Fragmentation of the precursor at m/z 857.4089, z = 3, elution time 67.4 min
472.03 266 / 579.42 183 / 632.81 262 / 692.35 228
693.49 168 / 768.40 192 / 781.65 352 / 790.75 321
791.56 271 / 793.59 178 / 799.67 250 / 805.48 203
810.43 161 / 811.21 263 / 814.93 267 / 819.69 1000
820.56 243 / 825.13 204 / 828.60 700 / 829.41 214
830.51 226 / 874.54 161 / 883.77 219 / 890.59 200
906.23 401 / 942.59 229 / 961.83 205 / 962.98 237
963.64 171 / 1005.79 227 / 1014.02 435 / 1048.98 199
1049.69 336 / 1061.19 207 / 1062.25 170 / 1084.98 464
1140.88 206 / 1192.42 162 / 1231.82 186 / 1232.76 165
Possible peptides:
  EGSEAASKGDFLFSSDHLIEMATK (90%)
Modified residues: none; Monoisotopic mass: 2569.2006 Da; Precursor mass error: +1.6 ppm; Bond coverage: 10 of 23; Protein match: Unconventional myosin-Ib (MYO1B, O43795); Order not shown by the fragments: E1-E4, A6-K8, G9-D10, F11-F13, S14-D16, M21-K24
Fragment annotation: y14 2+ at 819.69, y20 2+ at 1084.98, y16 2+ at 906.23, b16 2+ at 814.93, y8 2+ at 472.03, y8 at 942.59, y6 at 692.35, b17 2+ at 883.77, b20 2+ at 1061.19, y7 at 805.48, y19 2+ at 1048.98, y11 at 1231.82, y5 at 579.42, y11 13C at 1232.76, b12 or y22 2+ at 1192.42, b17-H2O 2+ at 874.54

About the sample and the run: Source species: Homo sapiens. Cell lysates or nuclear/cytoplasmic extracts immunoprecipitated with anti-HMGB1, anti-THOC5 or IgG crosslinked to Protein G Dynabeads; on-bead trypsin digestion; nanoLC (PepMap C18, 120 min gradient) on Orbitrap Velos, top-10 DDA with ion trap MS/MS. Recorded for this sample: material: cancer cells. Proteins were digested with trypsin. Spectra were acquired by CID fragmentation; the instrument was LTQ Orbitrap Velos. The fragment scans are low resolution (about ±0.5 m/z).